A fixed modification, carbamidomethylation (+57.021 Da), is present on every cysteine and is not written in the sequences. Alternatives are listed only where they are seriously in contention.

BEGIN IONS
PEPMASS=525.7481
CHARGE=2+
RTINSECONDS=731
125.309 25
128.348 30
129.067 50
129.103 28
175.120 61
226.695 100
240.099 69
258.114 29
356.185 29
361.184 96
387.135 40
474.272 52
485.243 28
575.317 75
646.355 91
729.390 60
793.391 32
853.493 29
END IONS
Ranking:
  EQM[+15.9949]ATLGER (firm)
Modified residues: oxidation on M3
Elemental formula: C41H71N13O17S
Matched intensity: 62%
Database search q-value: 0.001
Order not shown by the fragments: E1-Q2, G7-E8
Fragment assignments: {"175.120": "y1", "240.099": "b2-18", "361.184": "y3", "387.135": "b3-18", "474.272": "y4", "575.317": "y5", "646.355": "y6", "729.390": "y7-64", "793.391": "y7"}

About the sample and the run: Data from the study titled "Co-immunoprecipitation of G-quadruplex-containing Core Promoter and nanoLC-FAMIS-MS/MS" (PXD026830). The sample originates from Homo sapiens. Recorded for this sample: strain: HEK293T; material: nuclear extract; extract: pull-down with biotinylated G4-containing core promoter DNA; treatment: TMPyP4; dose: 20 µM. Proteins were subjected to digestion with trypsin. Instrument = Orbitrap Exploris 480; fragmentation = HCD.